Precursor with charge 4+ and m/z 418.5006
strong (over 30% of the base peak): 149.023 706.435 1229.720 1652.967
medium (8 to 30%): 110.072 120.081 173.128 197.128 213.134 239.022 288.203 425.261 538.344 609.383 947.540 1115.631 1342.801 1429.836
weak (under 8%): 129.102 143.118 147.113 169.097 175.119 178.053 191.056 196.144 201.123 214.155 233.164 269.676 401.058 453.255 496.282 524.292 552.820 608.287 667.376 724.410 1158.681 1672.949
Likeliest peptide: QLSLARPQAPALHLR (very high)
PTMs: none; Precursor mass error: -0.4 ppm; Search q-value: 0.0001; Order not fixed by the main ion series: Q1-L2, R6-A9
Fragment ions:
  1229.720 y11
  706.435 y6
  1429.836 y13
  425.261 y3
  173.128 LS-CO internal
  1115.631 b11-H2O
  1342.801 y12
  947.540 b9-H2O
  213.134 y3++
  288.203 y2
  538.344 y4
  609.383 y5
  110.072 imm. H
  214.155 a2
  201.123 LS internal
  175.119 y1
  169.097 AP internal
  1158.681 y10
  269.676 y4++
  453.255 ARPQ internal

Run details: This sample is of Homo sapiens origin. Experimental condition: strain: HCT116; material: cells; treatment: DSP crosslinking; extract: immunoprecipitation, on-bead tryptic digest. Protease: trypsin. Instrument used: Q Exactive Plus. Charge deconvolution was applied to those fragments whose charge was readable.